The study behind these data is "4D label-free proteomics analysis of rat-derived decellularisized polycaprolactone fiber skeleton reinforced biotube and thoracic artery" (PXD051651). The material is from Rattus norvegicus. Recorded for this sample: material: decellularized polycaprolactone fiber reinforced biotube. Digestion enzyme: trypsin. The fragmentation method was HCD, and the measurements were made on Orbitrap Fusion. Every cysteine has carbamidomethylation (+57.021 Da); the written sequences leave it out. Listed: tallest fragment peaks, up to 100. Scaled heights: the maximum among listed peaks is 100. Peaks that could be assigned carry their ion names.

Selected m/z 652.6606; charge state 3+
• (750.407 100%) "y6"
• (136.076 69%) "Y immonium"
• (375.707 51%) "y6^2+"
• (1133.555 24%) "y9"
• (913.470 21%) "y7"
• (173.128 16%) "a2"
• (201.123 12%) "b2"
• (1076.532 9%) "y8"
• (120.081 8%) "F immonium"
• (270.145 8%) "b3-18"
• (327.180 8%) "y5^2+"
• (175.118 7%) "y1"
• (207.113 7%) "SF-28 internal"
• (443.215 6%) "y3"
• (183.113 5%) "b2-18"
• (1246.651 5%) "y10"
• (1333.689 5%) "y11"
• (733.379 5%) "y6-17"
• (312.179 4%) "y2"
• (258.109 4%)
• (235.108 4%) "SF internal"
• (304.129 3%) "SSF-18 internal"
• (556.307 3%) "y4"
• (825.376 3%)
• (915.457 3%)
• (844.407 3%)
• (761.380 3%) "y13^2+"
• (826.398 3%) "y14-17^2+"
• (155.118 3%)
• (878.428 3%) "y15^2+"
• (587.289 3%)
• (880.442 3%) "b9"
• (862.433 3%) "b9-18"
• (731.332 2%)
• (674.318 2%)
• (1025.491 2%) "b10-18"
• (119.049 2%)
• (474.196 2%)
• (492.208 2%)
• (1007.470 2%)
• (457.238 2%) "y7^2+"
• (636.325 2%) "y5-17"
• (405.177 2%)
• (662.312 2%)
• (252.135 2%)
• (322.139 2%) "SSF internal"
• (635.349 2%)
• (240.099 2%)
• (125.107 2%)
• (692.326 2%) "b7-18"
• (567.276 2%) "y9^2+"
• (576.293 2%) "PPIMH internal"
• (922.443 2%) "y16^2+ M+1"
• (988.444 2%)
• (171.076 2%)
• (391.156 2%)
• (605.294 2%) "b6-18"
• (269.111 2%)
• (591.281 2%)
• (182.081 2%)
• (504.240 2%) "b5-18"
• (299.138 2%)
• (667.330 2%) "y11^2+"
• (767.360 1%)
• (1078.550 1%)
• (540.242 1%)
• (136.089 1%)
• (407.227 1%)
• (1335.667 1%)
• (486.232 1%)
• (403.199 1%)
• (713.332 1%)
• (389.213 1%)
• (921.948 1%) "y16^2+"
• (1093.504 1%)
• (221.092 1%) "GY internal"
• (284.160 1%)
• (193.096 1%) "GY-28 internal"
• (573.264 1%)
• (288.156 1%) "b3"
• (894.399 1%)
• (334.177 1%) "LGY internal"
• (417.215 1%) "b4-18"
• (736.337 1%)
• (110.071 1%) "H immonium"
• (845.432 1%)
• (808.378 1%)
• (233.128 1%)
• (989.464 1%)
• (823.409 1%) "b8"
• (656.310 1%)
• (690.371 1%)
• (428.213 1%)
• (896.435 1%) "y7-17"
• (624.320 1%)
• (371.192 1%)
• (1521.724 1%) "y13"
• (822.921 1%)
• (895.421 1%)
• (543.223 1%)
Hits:
#1 LSSFSTSLGYYPPIMHR (0.99)
PTMs: none
Elemental formula: C90H134N22O25S
Error: -0.6 ppm
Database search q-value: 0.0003
Neutral mass: 1954.960 Da
Residues the ladder does not order: S5-T6